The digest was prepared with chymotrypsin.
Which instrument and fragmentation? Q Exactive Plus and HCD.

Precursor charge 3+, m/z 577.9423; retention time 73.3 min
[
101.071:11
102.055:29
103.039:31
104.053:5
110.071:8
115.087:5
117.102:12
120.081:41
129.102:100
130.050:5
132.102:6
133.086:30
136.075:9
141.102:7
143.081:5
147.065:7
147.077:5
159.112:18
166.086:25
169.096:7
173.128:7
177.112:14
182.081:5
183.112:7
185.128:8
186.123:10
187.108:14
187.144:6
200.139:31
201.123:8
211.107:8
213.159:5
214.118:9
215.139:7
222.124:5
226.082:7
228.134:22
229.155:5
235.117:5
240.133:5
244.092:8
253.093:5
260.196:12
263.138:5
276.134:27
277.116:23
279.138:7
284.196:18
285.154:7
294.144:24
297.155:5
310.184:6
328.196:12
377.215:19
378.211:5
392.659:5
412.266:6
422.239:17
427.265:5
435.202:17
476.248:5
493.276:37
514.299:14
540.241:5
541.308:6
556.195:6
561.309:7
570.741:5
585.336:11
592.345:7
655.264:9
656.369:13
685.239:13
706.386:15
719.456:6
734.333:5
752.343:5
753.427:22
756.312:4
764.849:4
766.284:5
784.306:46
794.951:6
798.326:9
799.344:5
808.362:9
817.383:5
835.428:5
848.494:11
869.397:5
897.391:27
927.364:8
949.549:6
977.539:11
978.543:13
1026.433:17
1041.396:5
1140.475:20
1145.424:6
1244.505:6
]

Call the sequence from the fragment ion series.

The precursor at m/z 577.9423 with charge 3+ has a neutral mass of 1730.805 Da.

y series, C-terminal residue first, counted from water plus a proton (19.018):
y1 166.086: +147.068 = F
y2 294.144: +128.058 = Q
y3 422.239: +128.095 = K
y4 493.276: +71.037 = A
y5 592.345: +99.069 = V
y6 706.386: +114.041 = N
y7 835.428: +129.042 = E
The last y ion falls 896.38 short of MH+, which corresponds to a gap (residues unknown)

b series (read from the N-terminus; start 1.007, a proton):
b2 187.108: +186.101 = perhaps S + V (order unknown)
b(n) 540.241: +353.133 = a gap (residues unknown)
b(n) 655.264: +115.023 = D
b(n) 784.306: +129.042 = E
b(n) 897.391: +113.085 = L/I
b(n) 1026.433: +129.042 = E
b(n) 1140.475: +114.042 = N

Partial sequence: <gap 186.101><gap 353.133>DELENVAKQF. Mass does not tell L from I, so L stands for either.

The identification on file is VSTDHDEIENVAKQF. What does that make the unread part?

VS accounts for the 186.101 gap (calc. 186.100).
TDH accounts for the 353.133 gap (calc. 353.134).
Its calculated mass is 1730.811 Da, and the precursor gives 1730.805.

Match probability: 0.99
Ions assigned: 166.086 is y1 +F | 294.144 is y2 +Q | 422.239 is y3 +K | 493.276 is y4 +A | 592.345 is y5 +V | 706.386 is y6 +N | 835.428 is y7 +E | 187.108 is b2 +VS | 540.241 is b5 +TDH | 655.264 is b6 +D | 784.306 is b7 +E | 392.659 is b7++ | 897.391 is b8 +I | 1026.433 is b9 +E | 1140.475 is b10 +N | 570.741 is b10++ | 276.134 is y2-H2O | 277.116 is y2-NH3 | 476.248 is y4-NH3 | 764.849 is y13-NH3++ | 808.362 is y14-NH3++ | 169.096 is b2-H2O | 159.112 is a2 | 756.312 is a7 | 869.397 is a8 | 285.154 is int NVA | 328.196 is int AKQ | 427.265 is int VAKQ | 101.071 is imm(Q) | 102.055 is imm(E) | 110.071 is imm(H) | 120.081 is imm(F)